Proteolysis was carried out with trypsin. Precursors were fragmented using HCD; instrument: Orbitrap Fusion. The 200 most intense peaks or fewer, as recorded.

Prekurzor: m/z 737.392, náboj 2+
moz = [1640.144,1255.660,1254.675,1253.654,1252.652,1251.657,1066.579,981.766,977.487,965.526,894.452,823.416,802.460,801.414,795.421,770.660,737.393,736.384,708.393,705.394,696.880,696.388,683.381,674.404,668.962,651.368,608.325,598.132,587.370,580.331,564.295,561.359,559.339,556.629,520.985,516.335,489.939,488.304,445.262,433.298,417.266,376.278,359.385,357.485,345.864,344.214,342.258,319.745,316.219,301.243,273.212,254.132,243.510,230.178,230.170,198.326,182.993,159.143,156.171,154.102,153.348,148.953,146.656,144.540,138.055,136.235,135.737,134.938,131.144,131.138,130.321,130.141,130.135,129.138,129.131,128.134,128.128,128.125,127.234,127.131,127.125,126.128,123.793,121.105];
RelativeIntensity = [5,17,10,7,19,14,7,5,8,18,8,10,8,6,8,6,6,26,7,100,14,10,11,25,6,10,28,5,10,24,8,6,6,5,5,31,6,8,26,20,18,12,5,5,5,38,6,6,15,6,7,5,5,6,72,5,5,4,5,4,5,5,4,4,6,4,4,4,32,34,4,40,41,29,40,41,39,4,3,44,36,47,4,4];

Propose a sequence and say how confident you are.
[+229.1629]-NTYQSAM[+15.9949]GK[+229.1629] (0.99)

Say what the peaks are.
376.278 y1+; 433.298 y2+; 580.331 y3+; 651.368 y4+; 344.214 b1+; 445.262 b2+; 608.325 b3+; 823.416 b5+; 894.452 b6+; 516.335 y3-CH4SO+; 587.370 y4-CH4SO+; 674.404 y5-CH4SO+; 802.460 y6-CH4SO+; 965.526 y7-CH4SO+; 1066.579 y8-CH4SO+; 977.487 b7-CH4SO+; 316.219 a1+; 417.266 a2+; 795.421 a5+; 705.394 p-CH4SO++; 737.393 p++; 230.170 intact tag; 126.128 reporter ion; 127.125 reporter ion; 127.131 reporter ion; 128.125 reporter ion; 128.128 reporter ion; 128.134 reporter ion; 129.131 reporter ion; 129.138 reporter ion; 130.135 reporter ion; 130.141 reporter ion; 131.138 reporter ion; 131.144 reporter ion

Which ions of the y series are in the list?
y1, y2, y3 and y4.